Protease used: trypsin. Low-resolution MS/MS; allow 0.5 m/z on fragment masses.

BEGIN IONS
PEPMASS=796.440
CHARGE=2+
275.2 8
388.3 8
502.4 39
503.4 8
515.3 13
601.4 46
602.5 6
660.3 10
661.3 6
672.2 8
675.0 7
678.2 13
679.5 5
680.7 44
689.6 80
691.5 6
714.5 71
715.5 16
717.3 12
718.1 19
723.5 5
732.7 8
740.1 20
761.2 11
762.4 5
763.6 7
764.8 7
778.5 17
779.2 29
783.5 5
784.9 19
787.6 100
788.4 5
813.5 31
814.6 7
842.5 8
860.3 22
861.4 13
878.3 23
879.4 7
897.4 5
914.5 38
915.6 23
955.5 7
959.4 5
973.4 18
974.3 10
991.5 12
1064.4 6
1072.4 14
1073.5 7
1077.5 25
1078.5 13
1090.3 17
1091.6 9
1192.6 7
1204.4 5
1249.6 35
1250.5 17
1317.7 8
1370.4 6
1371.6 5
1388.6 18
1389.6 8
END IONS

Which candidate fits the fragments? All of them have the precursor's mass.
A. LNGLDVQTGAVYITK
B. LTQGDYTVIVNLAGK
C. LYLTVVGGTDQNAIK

It is B, LTQGDYTVIVNLAGK. The b and y ions that match come to 1 for A, 21 for B and 3 for C.

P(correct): 99%
Assigned peaks: 275.2 y3, 388.3 y4, 502.4 y5, 503.4 y5 M+1, 515.3 b5, 601.4 y6, 602.5 y6 M+1, 660.3 b6-H2O, 678.2 b6, 689.6 y13++, 714.5 y7, 715.5 y7 M+1, 740.1 y14++, 761.2 b7-H2O, 779.2 b7, 787.6 precursor-H2O++, 813.5 y8, 814.6 y8 M+1, 860.3 b8-H2O, 878.3 b8, 879.4 b8 M+1, 897.4 y9-NH3, 914.5 y9, 915.6 y9 M+1, 973.4 b9-H2O, 974.3 b9-H2O M+1, 991.5 b9, 1072.4 b10-H2O, 1077.5 y10, 1078.5 y10 M+1, 1090.3 b10, 1192.6 y11, 1204.4 b11, 1249.6 y12, 1250.5 y12 M+1, 1317.7 b12, 1388.6 b13, 1389.6 b13 M+1